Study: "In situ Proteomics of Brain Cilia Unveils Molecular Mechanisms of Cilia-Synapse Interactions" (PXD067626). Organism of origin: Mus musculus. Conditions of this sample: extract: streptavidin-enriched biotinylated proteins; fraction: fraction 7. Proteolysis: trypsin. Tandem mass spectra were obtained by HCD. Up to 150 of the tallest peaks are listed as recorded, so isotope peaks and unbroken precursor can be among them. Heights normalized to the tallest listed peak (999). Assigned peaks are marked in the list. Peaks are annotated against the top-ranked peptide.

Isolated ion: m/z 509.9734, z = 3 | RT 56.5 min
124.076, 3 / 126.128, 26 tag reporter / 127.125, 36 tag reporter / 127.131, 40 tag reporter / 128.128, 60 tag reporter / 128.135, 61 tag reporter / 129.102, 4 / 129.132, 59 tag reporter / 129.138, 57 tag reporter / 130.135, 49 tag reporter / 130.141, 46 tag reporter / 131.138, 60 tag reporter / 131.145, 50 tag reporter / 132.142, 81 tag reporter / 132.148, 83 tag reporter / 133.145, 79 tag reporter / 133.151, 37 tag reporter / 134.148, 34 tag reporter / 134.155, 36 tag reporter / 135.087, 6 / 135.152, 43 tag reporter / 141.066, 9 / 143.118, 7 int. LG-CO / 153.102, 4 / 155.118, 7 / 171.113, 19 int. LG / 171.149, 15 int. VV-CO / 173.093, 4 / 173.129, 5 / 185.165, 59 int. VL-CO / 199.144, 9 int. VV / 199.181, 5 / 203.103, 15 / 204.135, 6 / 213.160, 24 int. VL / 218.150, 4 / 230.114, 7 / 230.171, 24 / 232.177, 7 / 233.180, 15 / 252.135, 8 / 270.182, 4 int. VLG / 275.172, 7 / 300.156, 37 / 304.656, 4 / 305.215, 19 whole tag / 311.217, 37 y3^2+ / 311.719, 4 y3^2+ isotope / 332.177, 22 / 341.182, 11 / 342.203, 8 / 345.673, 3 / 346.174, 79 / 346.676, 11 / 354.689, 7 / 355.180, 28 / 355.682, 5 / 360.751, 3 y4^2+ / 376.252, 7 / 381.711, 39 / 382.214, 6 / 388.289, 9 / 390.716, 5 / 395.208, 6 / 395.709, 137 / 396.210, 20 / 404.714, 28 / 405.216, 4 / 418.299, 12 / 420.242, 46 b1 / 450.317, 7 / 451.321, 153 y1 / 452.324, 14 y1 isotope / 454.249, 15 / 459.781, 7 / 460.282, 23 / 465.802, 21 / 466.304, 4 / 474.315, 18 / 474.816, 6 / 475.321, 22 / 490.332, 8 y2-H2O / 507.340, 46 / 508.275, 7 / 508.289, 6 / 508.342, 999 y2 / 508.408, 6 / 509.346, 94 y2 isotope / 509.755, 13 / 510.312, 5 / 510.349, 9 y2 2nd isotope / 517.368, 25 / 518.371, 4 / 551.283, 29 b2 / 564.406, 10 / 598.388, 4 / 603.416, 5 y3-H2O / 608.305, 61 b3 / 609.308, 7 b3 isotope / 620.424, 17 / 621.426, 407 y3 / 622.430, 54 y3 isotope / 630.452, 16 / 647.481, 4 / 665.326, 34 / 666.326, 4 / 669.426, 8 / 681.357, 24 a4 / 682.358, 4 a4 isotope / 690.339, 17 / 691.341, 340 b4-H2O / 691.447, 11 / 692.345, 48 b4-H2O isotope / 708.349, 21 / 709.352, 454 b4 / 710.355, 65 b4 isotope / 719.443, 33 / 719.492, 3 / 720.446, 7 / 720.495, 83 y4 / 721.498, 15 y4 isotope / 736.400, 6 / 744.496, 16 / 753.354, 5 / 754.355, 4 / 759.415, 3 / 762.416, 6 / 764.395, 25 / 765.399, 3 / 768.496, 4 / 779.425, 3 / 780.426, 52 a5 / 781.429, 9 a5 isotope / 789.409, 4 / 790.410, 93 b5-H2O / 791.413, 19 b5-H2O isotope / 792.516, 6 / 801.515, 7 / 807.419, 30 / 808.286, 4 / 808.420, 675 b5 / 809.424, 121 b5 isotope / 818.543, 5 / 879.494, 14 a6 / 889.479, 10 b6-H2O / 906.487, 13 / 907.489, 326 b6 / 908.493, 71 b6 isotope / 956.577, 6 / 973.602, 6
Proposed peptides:
  [TMTpro]-DMGTVVLGK[TMTpro] - 99%
Chemical formula: C55[13C]14H120N12[15N]4O19S | Precursor error: -0.2 ppm | Matched intensity: 82% | Cleavages seen: 8 of 8 | Residues the ladder does not order: none